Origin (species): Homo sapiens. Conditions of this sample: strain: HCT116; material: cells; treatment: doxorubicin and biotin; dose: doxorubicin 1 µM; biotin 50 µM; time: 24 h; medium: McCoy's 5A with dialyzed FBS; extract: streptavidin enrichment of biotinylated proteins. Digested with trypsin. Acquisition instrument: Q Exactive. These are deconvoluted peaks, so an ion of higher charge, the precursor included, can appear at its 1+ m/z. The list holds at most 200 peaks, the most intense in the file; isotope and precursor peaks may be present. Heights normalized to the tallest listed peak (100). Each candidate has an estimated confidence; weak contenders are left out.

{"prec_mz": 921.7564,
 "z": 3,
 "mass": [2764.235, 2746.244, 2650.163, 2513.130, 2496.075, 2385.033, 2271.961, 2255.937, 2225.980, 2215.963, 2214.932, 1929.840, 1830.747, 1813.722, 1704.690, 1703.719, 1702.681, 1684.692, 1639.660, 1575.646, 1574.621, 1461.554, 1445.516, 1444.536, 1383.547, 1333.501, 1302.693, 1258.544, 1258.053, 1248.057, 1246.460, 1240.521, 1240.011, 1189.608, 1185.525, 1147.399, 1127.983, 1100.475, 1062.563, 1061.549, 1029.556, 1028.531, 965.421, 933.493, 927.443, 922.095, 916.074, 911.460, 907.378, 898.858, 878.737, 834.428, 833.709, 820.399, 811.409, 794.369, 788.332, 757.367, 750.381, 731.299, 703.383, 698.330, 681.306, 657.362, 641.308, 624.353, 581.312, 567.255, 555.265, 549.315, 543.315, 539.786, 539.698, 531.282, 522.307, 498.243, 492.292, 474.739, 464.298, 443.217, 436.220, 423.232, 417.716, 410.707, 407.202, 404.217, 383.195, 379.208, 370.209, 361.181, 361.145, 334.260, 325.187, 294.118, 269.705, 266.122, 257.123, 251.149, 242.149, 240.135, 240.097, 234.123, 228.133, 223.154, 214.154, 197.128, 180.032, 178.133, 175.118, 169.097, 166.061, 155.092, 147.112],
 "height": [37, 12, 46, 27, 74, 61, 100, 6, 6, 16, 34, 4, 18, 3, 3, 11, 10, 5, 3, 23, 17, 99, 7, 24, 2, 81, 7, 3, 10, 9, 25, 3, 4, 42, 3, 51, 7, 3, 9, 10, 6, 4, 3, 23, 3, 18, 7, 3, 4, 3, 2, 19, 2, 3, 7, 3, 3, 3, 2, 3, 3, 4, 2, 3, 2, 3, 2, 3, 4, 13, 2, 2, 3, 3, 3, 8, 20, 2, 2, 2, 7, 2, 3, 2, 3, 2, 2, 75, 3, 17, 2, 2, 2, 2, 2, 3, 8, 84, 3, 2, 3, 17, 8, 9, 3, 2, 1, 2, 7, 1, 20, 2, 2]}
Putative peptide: IHQIGPGMVQQIQSVCM(+15.99)E(-18.01)CQGHGER (85%)
Modified residues: oxidation on M17 and dehydration on E18
Elemental formula: C113H183N37O36S4
Monoisotopic mass: 2762.2509 Da
Precursor error: -1.3 ppm
Protein match: DnaJ homolog subfamily A member 1 (DNAJA1, P31689)
Species: Homo sapiens
Measured neutral mass: 2762.247 Da
Residues whose order the peaks leave open: P6-G7, C16-Q20, G23-E24
Annotated peaks:
m/z 2271.961: y21+
m/z 1461.554: y13+
m/z 251.149: b2+
m/z 1333.501: y12+
m/z 379.208: b3+
m/z 2496.075: y23-NH3+
m/z 2385.033: y22+
m/z 1147.399: y10+
m/z 2650.163: y24+
m/z 1189.608: b11+
m/z 2214.932: y20+
m/z 2513.130: y23+
m/z 1246.460: y11+
m/z 1444.536: y13-NH3+
m/z 933.493: b9+
m/z 492.292: b4+
m/z 834.428: b8+
m/z 1830.747: y16+
m/z 1574.621: y14+
m/z 361.181: y3+
m/z 549.315: b5+
m/z 1702.681: y15+
m/z 1061.549: b10+
m/z 1248.057: y23-H2O++
m/z 223.154: a2+
m/z 257.123: internal QQ
m/z 498.243: y4+
m/z 228.133: internal VQ
m/z 916.074: parent-NH3+++
m/z 1127.983: y21-NH3++
m/z 175.118: y1+
m/z 1302.693: b12+
m/z 1684.692: y15-H2O+
m/z 1929.840: y17+
m/z 907.378: y16-NH3++
m/z 555.265: y5+
m/z 417.716: b8++
m/z 531.282: b10++
m/z 703.383: b7+
m/z 266.122: internal HQ
m/z 1813.722: y16-NH3+
m/z 242.149: internal QI
m/z 965.421: y17++
m/z 214.154: internal QI-CO
m/z 731.299: y13++
m/z 370.209: internal QQI
m/z 641.308: internal PGMVQQ
m/z 325.187: internal IGPG
m/z 464.298: a4+
m/z 750.381: b14-H2O++